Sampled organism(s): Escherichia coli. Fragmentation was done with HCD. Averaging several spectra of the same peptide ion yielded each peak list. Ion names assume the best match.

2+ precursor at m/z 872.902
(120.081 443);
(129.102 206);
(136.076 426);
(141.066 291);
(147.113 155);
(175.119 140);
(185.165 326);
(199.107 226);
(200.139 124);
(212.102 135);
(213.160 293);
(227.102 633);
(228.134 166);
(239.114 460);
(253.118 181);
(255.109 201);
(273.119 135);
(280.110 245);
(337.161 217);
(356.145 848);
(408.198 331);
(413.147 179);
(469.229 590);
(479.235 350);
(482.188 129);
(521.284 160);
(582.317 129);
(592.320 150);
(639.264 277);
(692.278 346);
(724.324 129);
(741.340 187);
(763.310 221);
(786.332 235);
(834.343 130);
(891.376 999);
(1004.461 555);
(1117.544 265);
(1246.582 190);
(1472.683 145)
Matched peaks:
ion	m/z
y2	253.118
y3	413.147
y6	692.278
y7	763.310
y9	891.376
y10	1004.461
y11	1117.544
y12	1246.582
y14	1472.683
b3	273.119
b7	741.340
b2-H2O	141.066
b3-H2O	255.109
b5-NH3	482.188
internal-PE-CO	199.107
internal-NP	212.102
internal-PE	227.102
internal-GAAH	337.161
internal-PEE	356.145
internal-PEEL	469.229
internal-PEELI	582.317
imm F	120.081
Possible sequences:
- GTNPEELIGAAHAAC(+57.02)FS (99%)
Molecular formula: C74H113N21O26S | Calculated mass: 1743.7886 Da | Explained intensity: 63% | Bonds covered: 9 of 16 | Organism: Escherichia coli